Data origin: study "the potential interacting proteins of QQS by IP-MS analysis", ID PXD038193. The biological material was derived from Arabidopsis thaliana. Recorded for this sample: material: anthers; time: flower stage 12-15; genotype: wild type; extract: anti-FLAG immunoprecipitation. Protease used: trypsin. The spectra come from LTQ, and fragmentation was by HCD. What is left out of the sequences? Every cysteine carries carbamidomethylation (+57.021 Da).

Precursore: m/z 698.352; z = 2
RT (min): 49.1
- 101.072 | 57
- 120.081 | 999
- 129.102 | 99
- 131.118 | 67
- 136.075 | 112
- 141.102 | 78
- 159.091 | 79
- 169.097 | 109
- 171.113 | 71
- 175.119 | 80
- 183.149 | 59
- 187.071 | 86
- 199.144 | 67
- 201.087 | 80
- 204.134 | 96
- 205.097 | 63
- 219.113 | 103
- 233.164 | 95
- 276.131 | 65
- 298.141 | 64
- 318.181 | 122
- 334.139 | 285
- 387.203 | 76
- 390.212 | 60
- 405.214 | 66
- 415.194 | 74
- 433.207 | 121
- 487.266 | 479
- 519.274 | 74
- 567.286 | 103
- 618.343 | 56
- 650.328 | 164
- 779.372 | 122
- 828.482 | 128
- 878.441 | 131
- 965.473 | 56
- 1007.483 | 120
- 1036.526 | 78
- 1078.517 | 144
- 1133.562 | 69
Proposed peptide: LGFAEVEYPWGK, very strong
Calculated monoisotopic mass: 1394.6871 Da | Bonds covered: 9 of 11 | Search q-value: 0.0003 | Observed mass: 1394.689 Da
Fragment matches: 120.081 is Imm-F; 129.102 is y1-H2O; 136.075 is Imm-Y; 159.091 is Imm-W; 171.113 is b2; 201.087 is int AE; 204.134 is y2; 205.097 is int GF; 219.113 is int FA; 276.131 is int GFA; 318.181 is b3; 390.212 is y3; 487.266 is y4; 650.328 is y5; 779.372 is y6; 878.441 is y7; 1007.483 is y8; 1078.517 is y9